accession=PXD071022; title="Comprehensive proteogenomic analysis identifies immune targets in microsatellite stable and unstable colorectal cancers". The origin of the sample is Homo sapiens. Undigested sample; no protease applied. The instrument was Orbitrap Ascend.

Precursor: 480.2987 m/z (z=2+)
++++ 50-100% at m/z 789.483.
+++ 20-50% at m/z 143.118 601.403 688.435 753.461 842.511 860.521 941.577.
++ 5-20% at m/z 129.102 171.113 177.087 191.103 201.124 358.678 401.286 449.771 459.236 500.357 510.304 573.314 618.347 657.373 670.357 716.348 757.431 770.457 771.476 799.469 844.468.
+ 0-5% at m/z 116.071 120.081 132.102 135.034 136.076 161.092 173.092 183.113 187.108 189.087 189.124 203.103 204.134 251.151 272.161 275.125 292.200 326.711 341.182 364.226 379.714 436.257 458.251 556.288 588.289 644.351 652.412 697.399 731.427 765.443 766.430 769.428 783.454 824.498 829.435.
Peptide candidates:
- VATSTVRIL (confidence 0.99)
Precursor mass error: +1.8 ppm; Matched intensity: 54%; Bonds covered: 7 of 8; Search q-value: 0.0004; Protein: Copper-transporting ATPase 2 (ATP7B, P35670); Protein positions: 57-65
Fragment assignments:
y1: 132.102
a2: 143.118
TS-CO internal: 161.092
b2: 171.113
AT internal: 173.092
TV-H2O internal: 183.113
TS internal: 189.087
TV internal: 201.124
b3: 272.161
y5-H2O++: 292.200
b4-H2O: 341.182
y3: 401.286
y4: 500.357
y5: 601.403
y6: 688.435
b7-H2O: 697.399
y7-H2O: 771.476
y7: 789.483
y8-H2O: 842.511
y8: 860.521